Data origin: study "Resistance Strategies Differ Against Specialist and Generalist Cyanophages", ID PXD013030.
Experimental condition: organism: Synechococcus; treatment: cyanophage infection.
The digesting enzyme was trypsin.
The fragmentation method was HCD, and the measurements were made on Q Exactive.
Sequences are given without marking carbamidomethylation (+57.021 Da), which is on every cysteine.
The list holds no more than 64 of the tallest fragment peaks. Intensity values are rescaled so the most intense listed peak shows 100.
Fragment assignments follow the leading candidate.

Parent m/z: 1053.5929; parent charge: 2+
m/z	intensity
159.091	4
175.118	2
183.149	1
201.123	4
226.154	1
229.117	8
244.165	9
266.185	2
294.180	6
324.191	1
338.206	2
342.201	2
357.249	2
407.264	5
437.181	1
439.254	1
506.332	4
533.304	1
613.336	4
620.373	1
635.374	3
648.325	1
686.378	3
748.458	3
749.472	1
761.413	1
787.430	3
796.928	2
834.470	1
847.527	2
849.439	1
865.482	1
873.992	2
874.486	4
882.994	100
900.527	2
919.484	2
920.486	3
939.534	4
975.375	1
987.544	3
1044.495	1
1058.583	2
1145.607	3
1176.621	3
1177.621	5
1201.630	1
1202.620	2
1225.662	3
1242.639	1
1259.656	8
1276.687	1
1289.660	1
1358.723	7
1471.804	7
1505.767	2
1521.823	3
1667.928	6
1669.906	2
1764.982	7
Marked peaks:
ion	m/z
a2	201.123
y2-H2O	226.154
b2	229.117
y2	244.165
internal-PPV	294.180
b3-H2O	324.191
b3	342.201
y3	357.249
internal-VLPP	407.264
b4	439.254
internal-PPVLV	506.332
internal-PPVLVN	620.373
b6	635.374
y7	686.378
b7	748.458
y8	787.430
y17²⁺	834.470
b8	847.527
y18-H2O²⁺	873.992
y18-NH3²⁺	874.486
y18²⁺	882.994
y19²⁺	939.534
y10	987.544
y11	1058.583
y12	1145.607
y13-NH3	1242.639
y13	1259.656
y14	1358.723
y15	1471.804
y17	1667.928
y18	1764.982
Candidate: EVLPPVLVNSASLTGSGQLPK (very strong, 99%)
Mods: none
Molecular formula: C94H160N24O30
Share of listed intensity explained: 79%
Cleavages seen: 13 of 20
Measured neutral mass: 2105.171 Da